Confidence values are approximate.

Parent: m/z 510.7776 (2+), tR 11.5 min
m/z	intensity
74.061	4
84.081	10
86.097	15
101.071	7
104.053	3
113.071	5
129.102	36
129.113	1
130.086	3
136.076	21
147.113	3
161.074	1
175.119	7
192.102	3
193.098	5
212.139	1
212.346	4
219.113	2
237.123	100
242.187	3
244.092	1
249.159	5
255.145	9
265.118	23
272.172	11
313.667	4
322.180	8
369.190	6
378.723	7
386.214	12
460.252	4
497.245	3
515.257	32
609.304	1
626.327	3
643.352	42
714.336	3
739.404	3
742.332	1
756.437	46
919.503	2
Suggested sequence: TYLKENPR
Estimated probability: 99%
Lower-ranked matches: n/a
Modified residues: none
Theoretical neutral mass: 1019.5400 Da
Precursor error: +0.6 ppm
Intensity explained: 82%
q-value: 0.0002
Protein match: Protein RecA (recA, N0B4E7)
Position in protein: 320-327
Measured neutral mass: 1019.541 Da
Stretches of unproven order: none
Peak identities:
74.061: a1
84.081: imm K-NH3
86.097: imm L/I
129.113: imm R
136.076: imm Y
175.119: y1
237.123: a2
242.187: int LK
244.092: int EN
255.145: y2-NH3
265.118: b2
272.172: y2
313.667: y5-NH3++
322.180: y5++
369.190: y3-NH3
378.723: y6++
386.214: y3
460.252: y7++
497.245: y4-H2O
515.257: y4
626.327: y5-NH3
643.352: y5
739.404: y6-NH3
756.437: y6
919.503: y7

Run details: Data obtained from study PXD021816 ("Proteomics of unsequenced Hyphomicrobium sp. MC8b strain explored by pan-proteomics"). The sample was sourced from Hyphomicrobium sp. MC8b. Sample conditions: strain: MC8b; material: cells; medium: mineral minimal medium; time: exponential phase; genome: PRJEB40967. The protein sample was treated with trypsin for digestion. Acquisition instrument: Q Exactive HF.